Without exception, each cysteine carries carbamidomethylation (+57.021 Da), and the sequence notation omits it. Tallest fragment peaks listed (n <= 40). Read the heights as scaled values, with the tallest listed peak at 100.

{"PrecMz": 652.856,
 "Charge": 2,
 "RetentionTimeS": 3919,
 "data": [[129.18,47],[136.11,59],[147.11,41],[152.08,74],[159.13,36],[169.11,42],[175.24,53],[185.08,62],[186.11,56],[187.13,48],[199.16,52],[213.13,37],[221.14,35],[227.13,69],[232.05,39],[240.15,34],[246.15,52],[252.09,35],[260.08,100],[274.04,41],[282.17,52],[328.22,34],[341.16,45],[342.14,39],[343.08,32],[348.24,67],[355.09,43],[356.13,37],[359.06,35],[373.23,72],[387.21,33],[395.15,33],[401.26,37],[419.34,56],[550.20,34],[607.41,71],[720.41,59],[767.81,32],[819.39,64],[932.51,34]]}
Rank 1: VCLLVLGMAGSGK [99%]
Chemical formula: C56H101N15O16S2; Calculated monoisotopic mass: 1303.6992 Da; Intensity explained: 36%; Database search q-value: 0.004; Protein: GPN-loop GTPase 1 (GPN1, Q9HCN4); Protein positions: 20-32; Measured neutral mass: 1303.697 Da
Labelled peaks: y1-H2O at 129.18, y1 at 147.11, a2 at 232.05, b2 at 260.08, y4 at 348.24, b3 at 373.23, y5 at 419.34, y6 at 550.20, y7 at 607.41, y8 at 720.41, y9 at 819.39, y10 at 932.51

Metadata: Source organism: Homo sapiens. Sample conditions: run type: fraction series; strain: HCCLM3; material: cultured cells; health: hepatocellular carcinoma; medium: DMEM with 10% fetal bovine serum; extract: whole-cell lysate tryptic peptides, high-pH reversed-phase fractionated; fraction: 1. Protease for the digest: trypsin. The mass spectrometer used was Q Exactive HF, with HCD as the fragmentation method. Fragment m/z values are accurate only to about 0.5.